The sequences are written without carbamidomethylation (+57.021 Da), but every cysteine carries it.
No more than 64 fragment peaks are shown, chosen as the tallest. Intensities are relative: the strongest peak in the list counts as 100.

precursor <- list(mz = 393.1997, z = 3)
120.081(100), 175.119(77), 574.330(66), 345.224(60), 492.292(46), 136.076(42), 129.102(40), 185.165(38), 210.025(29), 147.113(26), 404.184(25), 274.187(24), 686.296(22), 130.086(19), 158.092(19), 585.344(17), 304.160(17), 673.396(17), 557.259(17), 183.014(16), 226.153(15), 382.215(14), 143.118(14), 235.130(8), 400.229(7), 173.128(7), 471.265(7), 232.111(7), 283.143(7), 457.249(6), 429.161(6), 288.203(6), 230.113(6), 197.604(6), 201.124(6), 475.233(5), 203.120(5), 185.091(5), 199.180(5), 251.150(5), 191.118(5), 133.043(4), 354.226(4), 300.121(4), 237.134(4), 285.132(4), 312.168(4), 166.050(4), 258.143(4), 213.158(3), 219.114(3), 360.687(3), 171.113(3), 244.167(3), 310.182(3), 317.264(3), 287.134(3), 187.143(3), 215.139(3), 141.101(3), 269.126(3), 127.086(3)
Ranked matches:
* KPSDEEFAVR, 99%
Mods: none
Formula: C51H80N14O18
Bond coverage: 6 of 9
From protein: Rho guanine nucleotide exchange factor 7 (Arhgef7, Q9ES28)
Position in protein: 671-680
Precursor neutral mass: 1176.577 Da
Marked peaks: 120.081: imm. F, 143.118: int(AV-28), 158.092: y1-17, 171.113: int(AV), 175.119: y1, 185.091: int(PS), 191.118: int(FA-28), 219.114: int(FA), 226.153: b2, 274.187: y2, 300.121: int(PSD), 345.224: y3, 429.161: int(PSDE), 492.292: y4, 557.259: b5, 686.296: b6

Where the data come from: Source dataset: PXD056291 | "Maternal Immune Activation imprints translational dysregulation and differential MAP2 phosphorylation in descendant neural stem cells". The sample under study is from Mus musculus. Neural stem cells were derived from mouse fetuses of dams treated with Poly I:C (maternal immune stimulation) or saline. Cells were compared as undifferentiated NSCs and after 7 days of differentiation by proteomics and phosphoproteomics, to find protein and phosphorylation changes, notably in MAP proteins. The sample: material: neural stem cell line from fetal forebrain. Proteins were subjected to digestion with trypsin. The instrument used was Q Exactive.